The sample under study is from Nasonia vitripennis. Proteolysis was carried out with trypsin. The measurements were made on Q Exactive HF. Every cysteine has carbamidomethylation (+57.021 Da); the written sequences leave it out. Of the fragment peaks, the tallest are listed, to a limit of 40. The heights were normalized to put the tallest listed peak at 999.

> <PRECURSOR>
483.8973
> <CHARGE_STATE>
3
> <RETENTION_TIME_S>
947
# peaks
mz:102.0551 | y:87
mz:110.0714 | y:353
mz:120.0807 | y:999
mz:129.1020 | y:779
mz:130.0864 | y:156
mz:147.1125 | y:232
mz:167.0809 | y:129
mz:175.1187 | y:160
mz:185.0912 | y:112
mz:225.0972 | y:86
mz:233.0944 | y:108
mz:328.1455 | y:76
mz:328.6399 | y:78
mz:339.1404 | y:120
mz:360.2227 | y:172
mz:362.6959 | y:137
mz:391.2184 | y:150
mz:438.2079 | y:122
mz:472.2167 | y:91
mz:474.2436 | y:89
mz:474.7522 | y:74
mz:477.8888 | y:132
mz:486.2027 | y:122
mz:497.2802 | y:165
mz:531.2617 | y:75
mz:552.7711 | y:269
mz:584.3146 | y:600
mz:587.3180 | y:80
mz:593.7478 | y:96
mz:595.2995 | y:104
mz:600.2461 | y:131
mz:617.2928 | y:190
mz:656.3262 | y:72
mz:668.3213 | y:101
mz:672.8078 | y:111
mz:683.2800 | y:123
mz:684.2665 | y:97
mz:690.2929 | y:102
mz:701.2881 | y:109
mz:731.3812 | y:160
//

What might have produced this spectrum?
{"EMKDNTFSHNVK": 0.99}

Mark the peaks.
102.06 = a1, 110.07 = imm H, 120.08 = imm F, 129.10 = y1-H2O, 130.09 = y1-NH3, 147.11 = y1, 225.10 = SH internal, 233.09 = a2, 339.14 = SHN internal, 360.22 = y3, 438.21 = SHNV internal, 477.89 = p-H2O+++, 486.20 = b4-H2O, 497.28 = y4, 584.31 = y5, 593.75 = b10-H2O++, 595.30 = y10++, 600.25 = b5-H2O, 701.29 = b6-H2O, 731.38 = y6

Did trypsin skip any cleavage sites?
1, located after K3.

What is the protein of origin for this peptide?
Probable enoyl-CoA hydratase, mitochondrial (A0A7M7PYG9), residues 105 to 116.

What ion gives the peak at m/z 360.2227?
The peak at m/z 360.2227 is y3: the last 3 residues (NVK), charge 1+.